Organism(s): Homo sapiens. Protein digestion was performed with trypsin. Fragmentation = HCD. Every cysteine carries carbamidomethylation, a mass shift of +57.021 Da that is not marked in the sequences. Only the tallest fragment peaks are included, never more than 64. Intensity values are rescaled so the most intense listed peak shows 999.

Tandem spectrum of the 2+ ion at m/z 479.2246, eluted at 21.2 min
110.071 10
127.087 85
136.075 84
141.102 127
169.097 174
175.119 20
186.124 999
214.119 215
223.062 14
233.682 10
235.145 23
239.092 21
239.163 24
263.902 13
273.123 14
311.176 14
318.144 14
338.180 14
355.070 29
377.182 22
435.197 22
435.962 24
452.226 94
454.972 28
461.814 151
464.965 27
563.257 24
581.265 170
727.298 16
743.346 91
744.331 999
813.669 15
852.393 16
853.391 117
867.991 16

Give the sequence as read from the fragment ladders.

The precursor sits at m/z 479.2246 with charge 2+, so the neutral mass is 956.435 Da.

y ions: C-terminus first, starting mass water plus a proton (19.018):
y1 175.119: +156.101 = R
y2 338.180: +163.061 = Y
y3 452.226: +114.046 = N
y4 581.265: +129.039 = perhaps E
y5 744.331: +163.066 = Y
From the last y ion to the intact peptide (MH+): 213.11 = a mass that would fit G + R, or N + V

We read the b series from the N-terminus, starting from a proton (1.007):
b2 214.119: +213.112 = a mass that would fit G + R, or N + V
b3 377.182: +163.063 = Y

These singly charged ions give only part of the sequence: {213.112}Y{129.039}NYR.

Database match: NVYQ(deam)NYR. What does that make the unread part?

- NV: calculated 213.111, observed 213.112
- Q(deam): calculated 129.043, observed 129.039
The whole peptide comes to 956.435 Da, against 956.435 measured.

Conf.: 0.99
Marked peaks: imm Y = 136.075, y1 = 175.119, a2 = 186.124, b2 = 214.119, y2 = 338.180, b3 = 377.182, y3-NH3 = 435.197, y3 = 452.226, y4-H2O = 563.257, y4 = 581.265, y5-NH3 = 727.298, y5 = 744.331